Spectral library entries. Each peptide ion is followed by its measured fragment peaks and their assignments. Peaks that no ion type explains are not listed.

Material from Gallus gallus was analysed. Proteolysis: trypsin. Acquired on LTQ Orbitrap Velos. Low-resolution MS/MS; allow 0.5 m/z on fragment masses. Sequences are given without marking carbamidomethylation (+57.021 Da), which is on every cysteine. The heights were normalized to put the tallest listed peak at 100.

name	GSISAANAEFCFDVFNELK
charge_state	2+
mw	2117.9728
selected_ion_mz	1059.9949
1704.89(16) = y14 M+1
1703.92(18) = y14
1633.88(24) = y13 M+1
1632.86(44) = y13
1519.83(27) = y12 M+1
1518.84(39) = y12
1469.82(9) = b14
1452.68(8) = b14-NH3
1448.75(43) = y11 M+1
1447.74(59) = y11
1319.76(62) = y10 M+1
1318.76(100) = y10
1172.70(37) = y9 M+1
1171.68(88) = y9
1012.66(18) = y8 M+1
1011.50(42) = y8
988.28(11) = y17++
948.46(13) = b10
931.84(28) = y16++
930.56(12) = b10-H2O
865.69(11) = y7 M+1
864.55(40) = y7
784.40(11) = b9-NH3
749.47(23) = y6
655.33(9) = b8-NH3
650.43(40) = y5
584.38(9) = b7-NH3
503.49(15) = y4
Estimated probability: 99%